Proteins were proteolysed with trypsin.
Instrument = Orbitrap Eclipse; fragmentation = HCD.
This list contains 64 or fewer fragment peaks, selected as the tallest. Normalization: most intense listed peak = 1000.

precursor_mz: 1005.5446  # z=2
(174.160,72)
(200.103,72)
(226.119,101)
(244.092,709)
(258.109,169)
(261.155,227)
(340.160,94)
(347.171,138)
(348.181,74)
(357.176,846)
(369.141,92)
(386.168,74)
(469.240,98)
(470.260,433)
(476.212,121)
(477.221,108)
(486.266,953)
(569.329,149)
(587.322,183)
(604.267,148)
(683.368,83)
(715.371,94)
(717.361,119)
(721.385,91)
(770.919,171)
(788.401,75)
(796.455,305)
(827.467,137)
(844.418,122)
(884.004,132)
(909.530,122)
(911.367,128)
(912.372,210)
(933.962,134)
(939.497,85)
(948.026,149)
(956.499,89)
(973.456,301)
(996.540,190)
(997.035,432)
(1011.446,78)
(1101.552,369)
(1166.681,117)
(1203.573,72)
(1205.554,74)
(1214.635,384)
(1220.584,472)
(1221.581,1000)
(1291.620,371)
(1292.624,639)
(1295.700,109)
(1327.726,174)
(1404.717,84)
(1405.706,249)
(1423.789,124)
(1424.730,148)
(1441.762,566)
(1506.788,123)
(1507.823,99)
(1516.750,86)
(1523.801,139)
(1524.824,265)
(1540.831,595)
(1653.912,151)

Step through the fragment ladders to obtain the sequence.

The 2+ precursor at m/z 1005.5446 corresponds to a neutral mass of 2009.075 Da.

From a start of water plus a proton (19.018), the y ions read from the C-terminal end:
y2 261.155: +242.137 = a gap consistent with E + L/I, or K + N
y4 486.266: +225.111 = a gap consistent with P + Q
y6 715.371: +229.105 = a gap consistent with Q + T
y7 844.418: +129.047 = E
y8 973.456: +129.038 = E
y9 1101.552: +128.096 = K
y10 1214.635: +113.083 = L/I
y11 1327.726: +113.091 = L/I
y12 1441.762: +114.036 = N
y13 1540.831: +99.069 = V
y14 1653.912: +113.081 = L/I
Delta mass, final y ion to intact peptide (MH+): 356.17 = a stretch of undetermined residues

b series, read from the N-terminus, beginning at a proton (1.007):
b2 244.092: +243.085 = a gap consistent with D + Q, or E + N, or G + W
b3 357.176: +113.084 = L/I
b4 470.260: +113.084 = L/I
b5 569.329: +99.069 = V
b6 683.368: +114.039 = N
b7 796.455: +113.087 = L/I
b ion 1166.681: +370.226 = a stretch of undetermined residues
b ion 1423.789: +257.108 = a gap consistent with A + W, or E + Q
b ion 1524.824: +101.035 = T

b 1423.789 plus y 715.371 differs from the neutral mass plus two protons by 128.07 = Q

These steps get as far as <243.085>LLVNLLKEEQT<225.111><242.137>, leaving the gaps open. L = Leu or Ile.

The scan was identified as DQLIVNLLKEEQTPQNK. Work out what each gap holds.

DQ weighs 243.086, for the gap of 243.085.
PQ weighs 225.111, for the gap of 225.111.
NK weighs 242.138, for the gap of 242.137.
Peptide mass: 2009.079 Da (calculated).

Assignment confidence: very high
Fragment annotation:
226.119: int PQ
244.092: b_2
258.109: int EQ
261.155: y_2
340.160: int PQN
357.176: b_3
469.240: y_4-NH3
470.260: b_4
486.266: y_4
569.329: b_5
683.368: b_6
715.371: y_6
721.385: y_12(2+)
770.919: y_13(2+)
796.455: b_7
827.467: y_14(2+)
844.418: y_7
884.004: y_15(2+)
948.026: y_16(2+)
973.456: y_8
996.540: prec-H2O(2+)
997.035: prec-NH3(2+)
1101.552: y_9
1166.681: b_10
1214.635: y_10
1327.726: y_11
1423.789: b_12
1424.730: y_12-NH3
1441.762: y_12
1523.801: y_13-NH3
1524.824: b_13
1540.831: y_13
1653.912: y_14
Looks chimeric with: FAQEQIAPLVSTMDENSK, 2+, precursor 1004.48. Ions: b_3 347.171, b_4 476.212, b_5 604.267, y_11 1220.584, y_12 1291.620